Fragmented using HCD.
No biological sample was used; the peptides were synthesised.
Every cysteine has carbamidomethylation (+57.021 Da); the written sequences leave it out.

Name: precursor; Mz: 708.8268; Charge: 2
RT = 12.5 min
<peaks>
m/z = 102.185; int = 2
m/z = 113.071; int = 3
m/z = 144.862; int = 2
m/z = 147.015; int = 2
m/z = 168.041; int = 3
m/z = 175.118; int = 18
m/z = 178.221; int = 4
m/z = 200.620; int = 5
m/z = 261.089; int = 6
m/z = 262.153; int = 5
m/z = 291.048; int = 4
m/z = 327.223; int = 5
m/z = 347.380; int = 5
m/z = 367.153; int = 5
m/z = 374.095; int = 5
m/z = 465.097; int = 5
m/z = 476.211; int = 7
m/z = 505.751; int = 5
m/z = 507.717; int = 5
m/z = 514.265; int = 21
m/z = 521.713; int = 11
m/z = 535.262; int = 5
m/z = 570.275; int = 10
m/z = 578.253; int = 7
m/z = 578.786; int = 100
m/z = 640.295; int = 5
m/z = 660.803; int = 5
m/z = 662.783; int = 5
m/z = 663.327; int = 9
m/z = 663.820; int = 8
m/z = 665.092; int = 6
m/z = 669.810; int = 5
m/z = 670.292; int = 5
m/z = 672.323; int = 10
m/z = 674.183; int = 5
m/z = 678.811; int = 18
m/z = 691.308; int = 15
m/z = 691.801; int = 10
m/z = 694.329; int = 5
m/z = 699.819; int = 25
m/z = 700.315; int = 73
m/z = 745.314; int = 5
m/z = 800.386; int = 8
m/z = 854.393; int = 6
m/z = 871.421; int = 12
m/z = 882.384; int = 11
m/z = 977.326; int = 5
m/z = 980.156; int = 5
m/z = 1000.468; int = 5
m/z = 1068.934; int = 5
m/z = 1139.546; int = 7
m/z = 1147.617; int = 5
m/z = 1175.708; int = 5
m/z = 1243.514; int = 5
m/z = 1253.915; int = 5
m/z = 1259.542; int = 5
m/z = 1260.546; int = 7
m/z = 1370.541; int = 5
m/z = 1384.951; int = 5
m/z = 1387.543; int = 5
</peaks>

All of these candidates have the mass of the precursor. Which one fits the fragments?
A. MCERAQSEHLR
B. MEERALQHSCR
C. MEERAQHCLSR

C, sequence MEERAQHCLSR. b and y ion matches: 1 for A, 6 for B and 12 for C.

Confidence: very strong, 99%
Fragment ions:
y_9++ 578.786
precursor-NH3++ 700.315
precursor-H2O++ 699.819
y_8++ 514.265
y_1+ 175.118
y_7+ 871.421
b_8++ 521.713
b_7+ 882.384
y_5+ 672.323
y_9-NH3++ 570.275
y_6+ 800.386
y_9-NH3+ 1139.546
b_9++ 578.253
y_7-NH3+ 854.393
b_2+ 261.089
y_4+ 535.262
y_2+ 262.153
y_8-NH3++ 505.751